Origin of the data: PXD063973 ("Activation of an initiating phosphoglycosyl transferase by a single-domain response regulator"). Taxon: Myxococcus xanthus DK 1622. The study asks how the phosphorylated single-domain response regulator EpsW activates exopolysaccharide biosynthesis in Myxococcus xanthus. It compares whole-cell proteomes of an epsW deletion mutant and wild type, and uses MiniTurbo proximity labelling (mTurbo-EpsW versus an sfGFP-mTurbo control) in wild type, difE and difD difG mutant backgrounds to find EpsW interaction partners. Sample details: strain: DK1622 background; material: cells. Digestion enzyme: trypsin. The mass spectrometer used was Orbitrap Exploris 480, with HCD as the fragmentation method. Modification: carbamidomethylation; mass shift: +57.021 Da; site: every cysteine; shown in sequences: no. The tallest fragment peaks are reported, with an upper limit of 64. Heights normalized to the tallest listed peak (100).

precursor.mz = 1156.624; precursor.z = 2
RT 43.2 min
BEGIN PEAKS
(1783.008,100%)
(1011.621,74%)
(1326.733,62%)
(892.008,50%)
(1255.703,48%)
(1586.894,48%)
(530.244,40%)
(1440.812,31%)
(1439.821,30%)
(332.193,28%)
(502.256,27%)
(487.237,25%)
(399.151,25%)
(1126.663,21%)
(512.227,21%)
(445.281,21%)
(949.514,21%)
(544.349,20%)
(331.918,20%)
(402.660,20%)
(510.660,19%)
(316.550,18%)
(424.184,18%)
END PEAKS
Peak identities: y18 at 1783.008 | y11 at 1011.621 | y14 at 1326.733 | y18++ at 892.008 | y13 at 1255.703 | y16 at 1586.894 | b5 at 530.244 | y15 iso1 at 1440.812 | y15 at 1439.821 | y4 at 332.193 | a5 at 502.256 | b4-H2O at 399.151 | y12 at 1126.663 | b5-H2O at 512.227 | y5 at 445.281 | y6 at 544.349
Proposed sequence: EETGLPVFLAEDPLSAVVIGAGK
Match probability: 0.90
PTMs: none
Elemental formula: C105H170N24O34
Theoretical neutral mass: 2311.2311 Da
Taxon: Myxococcus xanthus
Observed mass: 2311.233 Da
Order not fixed by the main ion series: E1-L5, P6-V7, P13-V17, G20-K23